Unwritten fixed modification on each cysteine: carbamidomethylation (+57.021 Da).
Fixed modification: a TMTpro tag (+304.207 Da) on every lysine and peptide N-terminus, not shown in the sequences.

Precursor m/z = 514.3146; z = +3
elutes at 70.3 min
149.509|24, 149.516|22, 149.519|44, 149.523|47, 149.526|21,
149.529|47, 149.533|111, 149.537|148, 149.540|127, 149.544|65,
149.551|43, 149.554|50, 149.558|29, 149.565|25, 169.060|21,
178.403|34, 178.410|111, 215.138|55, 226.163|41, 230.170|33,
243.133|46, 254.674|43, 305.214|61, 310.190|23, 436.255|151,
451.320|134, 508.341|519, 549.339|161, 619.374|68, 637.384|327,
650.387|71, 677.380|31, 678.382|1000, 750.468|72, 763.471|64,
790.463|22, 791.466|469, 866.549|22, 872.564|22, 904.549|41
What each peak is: 451.32 y1+ +K, 226.16 y1++, 508.34 y2+ +G, 254.67 y2++, 637.38 y3+ +E, 750.47 y4+ +L, 436.26 b1+ +M, 549.34 b2+ +L, 678.38 b3+ +E, 791.47 b4+ +I, 904.55 b5+ +L, 619.37 y3-H2O+, 310.19 y3-H2O++, 650.39 a3+, 763.47 a4+, 215.14 int(LE-CO), 243.13 int(LE), 305.21 tag ion
Shortlist: {"MLEILEGK": 0.99}
Calculated mass: 1539.9191 Da; Mass error: +1.8 ppm; Cleavages seen: 7 of 7; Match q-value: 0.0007; Protein: Eukaryotic translation initiation factor 4 gamma 2 (EIF4G2, P78344); Residues: 715-722; Precursor neutral mass: 1539.922 Da; Order not shown by the fragments: none

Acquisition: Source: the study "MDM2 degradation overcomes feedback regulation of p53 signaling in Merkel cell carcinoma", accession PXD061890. Species: Homo sapiens. Digestion enzyme: trypsin. Acquired on Orbitrap Fusion Lumos with HCD.